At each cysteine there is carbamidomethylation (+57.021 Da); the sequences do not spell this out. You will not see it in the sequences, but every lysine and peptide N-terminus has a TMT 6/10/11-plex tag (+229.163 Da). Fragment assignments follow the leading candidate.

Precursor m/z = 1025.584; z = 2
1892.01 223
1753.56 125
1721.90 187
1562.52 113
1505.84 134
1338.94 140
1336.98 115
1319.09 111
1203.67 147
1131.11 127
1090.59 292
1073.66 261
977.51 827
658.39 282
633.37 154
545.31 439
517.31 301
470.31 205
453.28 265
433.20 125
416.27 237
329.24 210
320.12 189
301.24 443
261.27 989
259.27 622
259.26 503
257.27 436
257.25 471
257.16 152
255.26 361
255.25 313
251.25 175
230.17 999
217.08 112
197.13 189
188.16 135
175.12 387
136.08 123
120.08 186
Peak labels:
mz,ion
175.12,y1+
470.31,y4+
633.37,y5+
1073.66,y9+
329.24,b1+
416.27,b2+
545.31,b3+
658.39,b4+
977.51,b7+
1090.59,b8+
1203.67,b9+
257.16,y2-NH3+
453.28,y4-NH3+
301.24,a1+
517.31,a3+
197.13,int(PV)
217.08,int(SE)
320.12,int(FGD)
433.20,int(LFGD)
120.08,Imm-F
136.08,Imm-Y
230.17,intact tag
Matches:
#1 VSELFGDLLITYPVVR (confidence 99%)
Modifications: only the fixed ones
Share of listed intensity explained: 55%

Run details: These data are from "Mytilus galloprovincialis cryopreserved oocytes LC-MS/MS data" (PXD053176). The sample under study is from Mytilus galloprovincialis. The sample: material: oocytes; multiplexed conditions: seawater control, DMSO 1.5 M, ethylene glycol 1.5 M, each cryoprotectant with flash freezing or monitored slow freezing; fraction: 7. enzyme=trypsin. These spectra were measured on LTQ Orbitrap Elite.